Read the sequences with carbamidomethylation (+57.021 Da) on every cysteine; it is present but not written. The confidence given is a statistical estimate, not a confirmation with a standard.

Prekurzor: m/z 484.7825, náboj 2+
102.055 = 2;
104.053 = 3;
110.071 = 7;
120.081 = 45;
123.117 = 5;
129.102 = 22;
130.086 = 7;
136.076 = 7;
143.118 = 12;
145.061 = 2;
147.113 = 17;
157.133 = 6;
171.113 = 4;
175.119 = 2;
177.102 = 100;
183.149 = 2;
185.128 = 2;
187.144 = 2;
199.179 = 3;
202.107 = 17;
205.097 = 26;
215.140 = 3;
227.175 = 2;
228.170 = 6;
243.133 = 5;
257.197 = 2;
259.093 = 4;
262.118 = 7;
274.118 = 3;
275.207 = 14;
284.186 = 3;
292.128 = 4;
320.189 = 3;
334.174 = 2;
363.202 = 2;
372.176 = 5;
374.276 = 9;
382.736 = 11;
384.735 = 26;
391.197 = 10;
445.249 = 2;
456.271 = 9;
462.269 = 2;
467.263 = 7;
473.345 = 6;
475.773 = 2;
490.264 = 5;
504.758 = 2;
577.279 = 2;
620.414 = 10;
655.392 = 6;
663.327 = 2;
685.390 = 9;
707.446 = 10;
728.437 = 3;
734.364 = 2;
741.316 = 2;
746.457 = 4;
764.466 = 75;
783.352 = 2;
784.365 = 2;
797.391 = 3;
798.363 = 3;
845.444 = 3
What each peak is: 147.113: y1 +K, 275.207: y2 +K, 374.276: y3 +V, 473.345: y4 +V, 620.414: y5 +F, 707.446: y6 +S, 764.466: y7 +G, 382.736: y7^2, 456.271: y8^2 +F, 205.097: b2 +GF, 262.118: b3 +G, 129.102: y1-18, 130.086: y1-17, 257.197: y2-18, 746.457: y7-18, 577.279: b6-18, 177.102: a2, 475.773: parent-18^2, 145.061: int. GS, 228.170: int. VK, 274.118: int. FGS-18, 292.128: int. FGS, 334.174: int. SFV, 391.197: int. GSFV, 120.081: imm F
Candidate: GFGSFVVKK
Conf.: firm
Modified residues: none
Bonds covered: 8 of 8

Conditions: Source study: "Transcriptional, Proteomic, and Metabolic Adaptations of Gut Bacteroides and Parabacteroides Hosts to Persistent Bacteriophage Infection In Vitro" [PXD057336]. Enzymatic digestion was performed using trypsin. MS/MS on Orbitrap Exploris 480, fragmentation by HCD.